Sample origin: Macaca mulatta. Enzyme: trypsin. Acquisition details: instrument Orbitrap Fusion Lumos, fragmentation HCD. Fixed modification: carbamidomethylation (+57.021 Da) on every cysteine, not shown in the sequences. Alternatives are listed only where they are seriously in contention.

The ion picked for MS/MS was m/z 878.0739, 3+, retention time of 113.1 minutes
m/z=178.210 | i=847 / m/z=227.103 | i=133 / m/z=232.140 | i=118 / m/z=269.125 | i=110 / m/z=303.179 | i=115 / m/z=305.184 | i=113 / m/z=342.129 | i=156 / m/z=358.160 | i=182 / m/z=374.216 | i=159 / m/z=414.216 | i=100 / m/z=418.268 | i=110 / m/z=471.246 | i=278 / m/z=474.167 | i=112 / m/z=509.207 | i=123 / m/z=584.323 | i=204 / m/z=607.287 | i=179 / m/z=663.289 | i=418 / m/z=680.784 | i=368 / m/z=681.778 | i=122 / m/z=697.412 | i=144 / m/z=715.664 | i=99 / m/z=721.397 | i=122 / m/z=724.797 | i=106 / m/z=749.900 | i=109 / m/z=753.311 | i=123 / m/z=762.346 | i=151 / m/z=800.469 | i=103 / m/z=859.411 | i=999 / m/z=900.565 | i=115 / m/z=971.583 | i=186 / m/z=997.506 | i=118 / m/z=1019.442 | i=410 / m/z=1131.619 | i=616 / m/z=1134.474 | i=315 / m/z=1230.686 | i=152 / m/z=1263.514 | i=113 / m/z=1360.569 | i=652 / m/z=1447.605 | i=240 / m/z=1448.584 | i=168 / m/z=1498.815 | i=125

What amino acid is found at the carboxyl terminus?
R, arginine.

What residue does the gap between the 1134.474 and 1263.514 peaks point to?
Subtraction gives 129.040, which matches the residue mass of glutamate (E) (129.043).

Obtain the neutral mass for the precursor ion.
2631.200 Da, obtained as 3 × (m/z − 1.00728).

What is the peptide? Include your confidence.
ILDELLQTCVSPEDCPVCEAAGR
Reliability: 0.99
Other candidates: none close

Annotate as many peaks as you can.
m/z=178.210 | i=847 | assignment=? / m/z=227.103 | i=133 | assignment=PE internal / m/z=232.140 | i=118 | assignment=y2 / m/z=269.125 | i=110 | assignment=? / m/z=303.179 | i=115 | assignment=y3 / m/z=305.184 | i=113 | assignment=? / m/z=342.129 | i=156 | assignment=PED internal / m/z=358.160 | i=182 | assignment=LDE internal / m/z=374.216 | i=159 | assignment=y4 / m/z=414.216 | i=100 | assignment=? / m/z=418.268 | i=110 | assignment=? / m/z=471.246 | i=278 | assignment=b4 / m/z=474.167 | i=112 | assignment=? / m/z=509.207 | i=123 | assignment=? / m/z=584.323 | i=204 | assignment=b5 / m/z=607.287 | i=179 | assignment=? / m/z=663.289 | i=418 | assignment=y6 / m/z=680.784 | i=368 | assignment=y12++ / m/z=681.778 | i=122 | assignment=? / m/z=697.412 | i=144 | assignment=b6 / m/z=715.664 | i=99 | assignment=? / m/z=721.397 | i=122 | assignment=? / m/z=724.797 | i=106 | assignment=? / m/z=749.900 | i=109 | assignment=? / m/z=753.311 | i=123 | assignment=? / m/z=762.346 | i=151 | assignment=? / m/z=800.469 | i=103 | assignment=? / m/z=859.411 | i=999 | assignment=y8 / m/z=900.565 | i=115 | assignment=? / m/z=971.583 | i=186 | assignment=? / m/z=997.506 | i=118 | assignment=? / m/z=1019.442 | i=410 | assignment=y9 / m/z=1131.619 | i=616 | assignment=? / m/z=1134.474 | i=315 | assignment=y10 / m/z=1230.686 | i=152 | assignment=? / m/z=1263.514 | i=113 | assignment=y11 / m/z=1360.569 | i=652 | assignment=y12 / m/z=1447.605 | i=240 | assignment=y13 / m/z=1448.584 | i=168 | assignment=? / m/z=1498.815 | i=125 | assignment=?

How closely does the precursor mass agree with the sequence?
+0.8 ppm, based on a calculated m/z of 878.0732.

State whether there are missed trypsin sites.
No.